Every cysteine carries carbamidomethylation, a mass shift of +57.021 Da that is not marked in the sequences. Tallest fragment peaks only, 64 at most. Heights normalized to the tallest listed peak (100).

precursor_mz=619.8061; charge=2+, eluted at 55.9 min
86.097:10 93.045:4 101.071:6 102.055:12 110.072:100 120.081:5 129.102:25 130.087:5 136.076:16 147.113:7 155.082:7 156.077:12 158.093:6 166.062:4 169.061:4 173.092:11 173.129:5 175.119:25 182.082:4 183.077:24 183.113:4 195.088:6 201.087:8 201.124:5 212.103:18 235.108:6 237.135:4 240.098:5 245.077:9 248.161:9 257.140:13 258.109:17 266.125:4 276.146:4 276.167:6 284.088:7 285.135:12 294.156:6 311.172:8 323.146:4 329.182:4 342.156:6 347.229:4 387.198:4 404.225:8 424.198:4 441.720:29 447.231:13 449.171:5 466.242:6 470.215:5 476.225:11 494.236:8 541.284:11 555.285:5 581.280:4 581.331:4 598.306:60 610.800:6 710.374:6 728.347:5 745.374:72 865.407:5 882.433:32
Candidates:
  EAGVHFGHQTR | 0.99
PTMs: none
Calculated monoisotopic mass: 1237.5952 Da
Precursor error: +2.0 ppm
Explained intensity: 72%
Source protein: Small ribosomal subunit protein uS2 (rpsB, P66543)
Organism: Staphylococcus aureus
Cleavage: one end was not made by the enzyme
What each peak is:
86.097 10 unknown
93.045 4 unknown
101.071 6 Imm-Q
102.055 12 a1
110.072 100 Imm-H
120.081 5 Imm-F
129.102 25 unknown
130.087 5 unknown
136.076 16 unknown
147.113 7 unknown
155.082 7 unknown
156.077 12 unknown
158.093 6 y1-NH3
166.062 4 unknown
169.061 4 unknown
173.092 11 a2
173.129 5 unknown
175.119 25 y1
182.082 4 unknown
183.077 24 b2-H2O
183.113 4 unknown
195.088 6 int. GH
201.087 8 b2
201.124 5 unknown
212.103 18 unknown
235.108 6 unknown
237.135 4 int. VH
240.098 5 b3-H2O
245.077 9 unknown
248.161 9 unknown
257.140 13 int. HF-CO
258.109 17 b3
266.125 4 int. HQ
276.146 4 unknown
276.167 6 y2
284.088 7 unknown
285.135 12 int. HF
294.156 6 int. GVH
311.172 8 unknown
323.146 4 int. GHQ
329.182 4 unknown
342.156 6 int. HFG
347.229 4 unknown
387.198 4 y3-NH3
404.225 8 y3
424.198 4 unknown
441.720 29 y7 2+
447.231 13 unknown
449.171 5 unknown
466.242 6 a5
470.215 5 int. FGHQ
476.225 11 b5-H2O
494.236 8 b5
541.284 11 y4
555.285 5 y10 2+
581.280 4 y5-NH3
581.331 4 unknown
598.306 60 y5
610.800 6 precursor-H2O 2+
710.374 6 unknown
728.347 5 y6-NH3
745.374 72 y6
865.407 5 y7-NH3
882.433 32 y7

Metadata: The specimen is from Staphylococcus aureus. Conditions of this sample: strain: SA191REV (sequence type 239); material: cells; medium: LB. The proteins had been digested by trypsin. The instrument used was Q Exactive HF.